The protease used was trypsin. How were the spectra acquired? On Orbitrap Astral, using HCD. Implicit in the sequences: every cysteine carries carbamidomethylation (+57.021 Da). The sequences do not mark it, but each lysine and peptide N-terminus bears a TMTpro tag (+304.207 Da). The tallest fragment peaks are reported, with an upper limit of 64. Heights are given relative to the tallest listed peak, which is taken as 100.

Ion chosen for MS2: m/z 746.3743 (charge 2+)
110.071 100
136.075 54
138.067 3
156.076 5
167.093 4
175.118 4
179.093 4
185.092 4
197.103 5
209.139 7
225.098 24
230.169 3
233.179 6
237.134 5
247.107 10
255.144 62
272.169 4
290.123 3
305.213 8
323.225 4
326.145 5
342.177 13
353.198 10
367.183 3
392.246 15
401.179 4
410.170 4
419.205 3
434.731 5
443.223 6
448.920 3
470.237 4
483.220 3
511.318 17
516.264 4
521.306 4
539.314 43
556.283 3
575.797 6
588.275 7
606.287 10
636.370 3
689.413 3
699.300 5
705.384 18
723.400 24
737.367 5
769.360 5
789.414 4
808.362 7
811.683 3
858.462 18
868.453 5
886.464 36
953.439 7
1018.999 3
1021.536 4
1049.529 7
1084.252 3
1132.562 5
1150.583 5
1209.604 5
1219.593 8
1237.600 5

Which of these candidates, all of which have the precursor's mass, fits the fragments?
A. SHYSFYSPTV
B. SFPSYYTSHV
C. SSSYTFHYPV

Answer: B (SFPSYYTSHV). Ion matches (b and y): 1 for A, 14 for B and 1 for C.

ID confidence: 99%
Labelled peaks: 110.071 (imm H), 136.075 (imm Y), 185.092 (internal PS), 197.103 (internal SH-CO), 225.098 (internal SH), 237.134 (y2-H2O), 255.144 (y2), 305.213 (whole tag), 326.145 (internal TSH), 342.177 (y3), 392.246 (b1), 443.223 (y4), 511.318 (a2), 521.306 (b2-H2O), 539.314 (b2), 588.275 (y5-H2O), 606.287 (y5), 636.370 (b3), 699.300 (internal PSYYTS), 705.384 (b4-H2O), 723.400 (b4), 737.367 (precursor-H2O++), 769.360 (y6), 858.462 (a5), 868.453 (b5-H2O), 886.464 (b5), 953.439 (y8), 1021.536 (a6), 1049.529 (b6), 1132.562 (b7-H2O), 1150.583 (b7), 1209.604 (a8), 1219.593 (b8-H2O), 1237.600 (b8)